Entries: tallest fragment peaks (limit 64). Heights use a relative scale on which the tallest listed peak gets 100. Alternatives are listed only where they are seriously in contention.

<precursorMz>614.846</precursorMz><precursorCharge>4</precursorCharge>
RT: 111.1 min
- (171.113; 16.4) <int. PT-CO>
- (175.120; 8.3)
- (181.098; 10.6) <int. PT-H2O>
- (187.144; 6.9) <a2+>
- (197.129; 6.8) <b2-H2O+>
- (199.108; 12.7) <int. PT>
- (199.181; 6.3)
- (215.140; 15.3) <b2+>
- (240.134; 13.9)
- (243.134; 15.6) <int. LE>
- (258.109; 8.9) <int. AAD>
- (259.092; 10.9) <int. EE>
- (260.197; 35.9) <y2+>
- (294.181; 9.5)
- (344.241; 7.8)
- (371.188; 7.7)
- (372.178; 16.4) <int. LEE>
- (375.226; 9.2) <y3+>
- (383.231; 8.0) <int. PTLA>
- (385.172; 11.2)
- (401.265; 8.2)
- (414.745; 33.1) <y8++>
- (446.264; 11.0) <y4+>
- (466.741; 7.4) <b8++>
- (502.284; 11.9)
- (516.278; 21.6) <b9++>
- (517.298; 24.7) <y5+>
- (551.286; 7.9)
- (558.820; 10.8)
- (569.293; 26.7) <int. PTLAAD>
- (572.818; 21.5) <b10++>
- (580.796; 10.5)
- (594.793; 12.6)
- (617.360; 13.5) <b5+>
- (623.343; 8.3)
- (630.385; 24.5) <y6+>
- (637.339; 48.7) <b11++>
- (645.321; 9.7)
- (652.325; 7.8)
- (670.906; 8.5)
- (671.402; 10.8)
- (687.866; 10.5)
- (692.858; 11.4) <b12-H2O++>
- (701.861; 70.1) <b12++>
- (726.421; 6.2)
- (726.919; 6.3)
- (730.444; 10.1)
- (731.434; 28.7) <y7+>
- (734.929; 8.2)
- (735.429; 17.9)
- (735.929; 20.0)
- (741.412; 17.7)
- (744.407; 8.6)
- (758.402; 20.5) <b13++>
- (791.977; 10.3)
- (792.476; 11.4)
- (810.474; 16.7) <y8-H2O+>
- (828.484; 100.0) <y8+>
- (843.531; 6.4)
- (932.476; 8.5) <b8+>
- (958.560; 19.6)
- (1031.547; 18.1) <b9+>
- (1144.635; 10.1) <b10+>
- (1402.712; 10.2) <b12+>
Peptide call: LTHKHD[Dehydrated]AFVLEEILPTLAADLK
ID confidence: 65%
Not ruled out: LT[Dehydrated]HKHDAFVLEEILPTLAADLK - 15%
Too few site-determining ions to place the modification firmly.

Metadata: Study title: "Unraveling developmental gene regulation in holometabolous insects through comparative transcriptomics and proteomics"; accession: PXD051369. Species of origin: Bombyx mori. Enzyme: trypsin. Spectra were acquired by HCD fragmentation; the instrument was Orbitrap Exploris 480.